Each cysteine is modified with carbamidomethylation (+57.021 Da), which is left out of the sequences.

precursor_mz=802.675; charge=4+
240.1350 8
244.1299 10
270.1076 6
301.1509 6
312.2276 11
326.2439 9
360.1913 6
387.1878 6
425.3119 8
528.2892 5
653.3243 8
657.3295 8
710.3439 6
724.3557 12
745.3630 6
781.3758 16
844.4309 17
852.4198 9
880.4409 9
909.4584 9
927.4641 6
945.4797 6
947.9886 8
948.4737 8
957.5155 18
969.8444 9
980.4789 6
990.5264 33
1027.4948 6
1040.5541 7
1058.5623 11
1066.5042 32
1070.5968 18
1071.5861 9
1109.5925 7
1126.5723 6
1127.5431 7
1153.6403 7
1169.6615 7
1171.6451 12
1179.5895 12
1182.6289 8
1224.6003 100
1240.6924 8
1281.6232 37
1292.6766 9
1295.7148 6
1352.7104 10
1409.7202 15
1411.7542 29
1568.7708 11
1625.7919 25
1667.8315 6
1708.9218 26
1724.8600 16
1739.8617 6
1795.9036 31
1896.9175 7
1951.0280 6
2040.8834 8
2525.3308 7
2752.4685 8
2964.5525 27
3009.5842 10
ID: no confident match
Neutral mass: 3206.671 Da

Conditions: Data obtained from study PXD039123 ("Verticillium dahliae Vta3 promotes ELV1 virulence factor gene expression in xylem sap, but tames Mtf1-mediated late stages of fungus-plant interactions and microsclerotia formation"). Origin (species): Verticillium dahliae JR2. The study examines how the transcription factor Vta3 of the tomato wilt fungus Verticillium dahliae controls virulence genes and the regulator Mtf1. For proteomics, GFP-Trap pull-downs from the wild type, a free-GFP strain and a Vta3-GFP strain tested whether Mtf1 co-purifies with Vta3. The sample: strain: JR2; material: mycelium; medium: potato dextrose medium; time: 5 days growth; extract: GFP-Trap pull-down eluate. The proteins had been digested by trypsin. Mass spectrometer used: Q Exactive HF. Note that fragments of known charge are reported as if singly charged.